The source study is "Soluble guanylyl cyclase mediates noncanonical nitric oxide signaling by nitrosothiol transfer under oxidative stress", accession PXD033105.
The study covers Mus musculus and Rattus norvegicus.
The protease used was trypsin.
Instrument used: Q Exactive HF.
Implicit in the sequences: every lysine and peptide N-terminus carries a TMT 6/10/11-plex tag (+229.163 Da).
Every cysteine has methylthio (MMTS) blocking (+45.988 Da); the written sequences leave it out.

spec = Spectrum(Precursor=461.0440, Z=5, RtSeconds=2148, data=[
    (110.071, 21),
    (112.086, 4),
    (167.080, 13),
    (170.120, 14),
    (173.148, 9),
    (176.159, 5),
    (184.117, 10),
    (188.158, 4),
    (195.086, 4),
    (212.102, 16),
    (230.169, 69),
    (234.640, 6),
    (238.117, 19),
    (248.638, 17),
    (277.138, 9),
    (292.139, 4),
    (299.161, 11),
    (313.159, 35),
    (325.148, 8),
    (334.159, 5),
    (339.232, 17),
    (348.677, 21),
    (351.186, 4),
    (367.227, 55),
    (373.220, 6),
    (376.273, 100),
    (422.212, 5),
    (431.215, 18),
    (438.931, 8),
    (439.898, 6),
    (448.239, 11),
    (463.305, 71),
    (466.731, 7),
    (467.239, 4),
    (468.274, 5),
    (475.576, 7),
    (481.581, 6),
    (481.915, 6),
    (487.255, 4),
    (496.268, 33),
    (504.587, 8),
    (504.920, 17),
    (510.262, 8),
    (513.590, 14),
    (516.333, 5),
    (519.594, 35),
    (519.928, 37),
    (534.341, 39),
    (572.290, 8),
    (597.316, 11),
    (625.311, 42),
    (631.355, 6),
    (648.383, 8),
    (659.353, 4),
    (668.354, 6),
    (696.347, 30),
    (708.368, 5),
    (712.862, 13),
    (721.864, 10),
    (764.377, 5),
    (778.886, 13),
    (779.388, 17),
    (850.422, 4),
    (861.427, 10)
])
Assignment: HEEAPGHRPTTNPNASK
Chance of being right: 0.99
Alternative assignments: -
Formula: C92[13C]8H159N29[15N]2O31; Calculated monoisotopic mass: 2300.2027 Da; Intensity explained: 78%; Cleavages seen: 12 of 16; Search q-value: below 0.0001; Neutral mass: 2300.184 Da; Residues the ladder does not order: P5-G6, H7-R8, P9-T11
Explained peaks: immonium H at 110.07; immonium R-NH3 at 112.09; b1 2+ at 184.12; internal-GH at 195.09; internal-NP at 212.10; cleaved tag at 230.17; b2 2+ at 248.64; internal-PGH at 292.14; b3 2+ at 313.16; a1 at 339.23; b4 2+ at 348.68; internal-GHR at 351.19; b1 at 367.23; y5 2+ at 373.22; y1 at 376.27; internal-PGHR at 448.24; y2 at 463.31; a2 at 468.27; b11 3+ at 481.58; b11 3+ M+1 at 481.92; b2 at 496.27; y3-H2O at 516.33; b12 3+ at 519.59; b12 3+ M+1 at 519.93; y3 at 534.34; b8 2+ at 572.29; a3 at 597.32; b3 at 625.31; y4-NH3 at 631.36; y4 at 648.38; a4 at 668.35; b4 at 696.35; b11-H2O 2+ at 712.86; b11 2+ at 721.86; b12 2+ at 778.89; b12 2+ M+1 at 779.39; b6 at 850.42